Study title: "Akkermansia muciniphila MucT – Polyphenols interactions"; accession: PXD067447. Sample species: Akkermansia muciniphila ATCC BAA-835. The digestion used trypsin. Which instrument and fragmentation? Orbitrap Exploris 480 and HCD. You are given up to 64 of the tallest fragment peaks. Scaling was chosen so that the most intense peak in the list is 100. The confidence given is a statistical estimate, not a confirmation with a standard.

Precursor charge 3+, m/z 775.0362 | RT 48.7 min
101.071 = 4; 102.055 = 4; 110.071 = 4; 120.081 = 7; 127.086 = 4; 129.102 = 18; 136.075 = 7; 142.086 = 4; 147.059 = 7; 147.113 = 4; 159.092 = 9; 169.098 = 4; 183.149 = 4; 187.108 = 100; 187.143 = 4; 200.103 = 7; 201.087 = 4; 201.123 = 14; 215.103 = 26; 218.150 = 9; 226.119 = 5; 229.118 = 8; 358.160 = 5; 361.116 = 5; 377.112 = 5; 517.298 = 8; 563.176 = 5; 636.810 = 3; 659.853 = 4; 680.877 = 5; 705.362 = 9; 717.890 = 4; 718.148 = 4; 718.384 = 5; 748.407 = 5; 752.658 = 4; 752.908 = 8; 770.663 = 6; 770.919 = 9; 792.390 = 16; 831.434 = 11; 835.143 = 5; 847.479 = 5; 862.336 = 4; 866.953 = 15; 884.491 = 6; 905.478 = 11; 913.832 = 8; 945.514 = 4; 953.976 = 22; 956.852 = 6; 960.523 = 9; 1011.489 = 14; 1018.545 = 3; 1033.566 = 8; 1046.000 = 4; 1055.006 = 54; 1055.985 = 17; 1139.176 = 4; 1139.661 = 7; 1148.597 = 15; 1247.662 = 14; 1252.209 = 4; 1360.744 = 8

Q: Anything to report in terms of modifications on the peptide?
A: Yes, it is modified: propionamide on C5.

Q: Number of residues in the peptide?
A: Residue count: 21.

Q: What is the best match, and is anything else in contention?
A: {"DVSDC[+71.0371]ADWLVDKLSGMGLEAK": "90%"}

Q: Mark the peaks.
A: Imm-E 102.055 | y1-H2O 129.102 | y1 147.113 | Imm-W 159.092 | a2 187.108 | int. EA 201.087 | y2-NH3 201.123 | b2 215.103 | y2 218.150 | int. DC[+71.0371]A 361.116 | int. SDC[+71.0371] 377.112 | y5 517.298 | y13 2+ 680.877 | y7 705.362 | y8 792.390 | y15 2+ 831.434 | y16 2+ 866.953 | y9 905.478 | y17 2+ 953.976 | y18 2+ 1011.489 | y10 1033.566 | y19-H2O 2+ 1046.000 | y19 2+ 1055.006 | y11 1148.597 | y12 1247.662 | y13 1360.744

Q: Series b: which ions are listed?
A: b2.

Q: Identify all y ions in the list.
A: y1, y2, y5, y7, y8, y9, y10, y11, y12, y13, y15, y16, y17, y18 and y19.